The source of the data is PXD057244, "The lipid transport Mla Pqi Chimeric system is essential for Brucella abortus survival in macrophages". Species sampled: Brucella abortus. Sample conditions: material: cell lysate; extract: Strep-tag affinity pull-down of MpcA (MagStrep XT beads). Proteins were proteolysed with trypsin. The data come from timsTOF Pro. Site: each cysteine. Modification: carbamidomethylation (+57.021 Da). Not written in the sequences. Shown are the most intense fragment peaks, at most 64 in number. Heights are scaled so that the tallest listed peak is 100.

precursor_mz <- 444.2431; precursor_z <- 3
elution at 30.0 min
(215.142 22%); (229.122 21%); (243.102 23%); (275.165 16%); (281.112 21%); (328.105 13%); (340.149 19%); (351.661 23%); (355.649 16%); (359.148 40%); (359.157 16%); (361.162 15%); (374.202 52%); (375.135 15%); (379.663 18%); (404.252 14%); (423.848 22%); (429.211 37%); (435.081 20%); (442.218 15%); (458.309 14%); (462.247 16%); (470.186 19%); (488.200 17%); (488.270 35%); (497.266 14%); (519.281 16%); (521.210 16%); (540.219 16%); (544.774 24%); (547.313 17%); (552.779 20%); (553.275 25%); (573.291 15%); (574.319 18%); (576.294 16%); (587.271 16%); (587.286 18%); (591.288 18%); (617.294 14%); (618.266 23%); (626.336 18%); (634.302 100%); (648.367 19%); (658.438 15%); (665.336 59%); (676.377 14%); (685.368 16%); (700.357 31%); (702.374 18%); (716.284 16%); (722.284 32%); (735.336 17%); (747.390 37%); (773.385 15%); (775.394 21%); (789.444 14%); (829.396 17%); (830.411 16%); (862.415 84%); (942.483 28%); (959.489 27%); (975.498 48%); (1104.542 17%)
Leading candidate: IIEIDLDKDEK - confident, 98%
Modified residues: none
Elemental formula: C58H99N13O22
Theoretical neutral mass: 1329.7028 Da
Precursor mass error: +3.5 ppm
Intensity explained: 27%
Bond coverage: 6 of 10
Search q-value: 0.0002
Neutral mass: 1329.707 Da
Labelled peaks: y(5) (634.302), y(7) (862.415), y(6)²⁺ (374.202), y(8) (975.498), y(6) (747.390), y(9)²⁺ (552.779), y(9) (1104.542), int. DKDE (488.200), y(4) (519.281), int. DKD (359.157)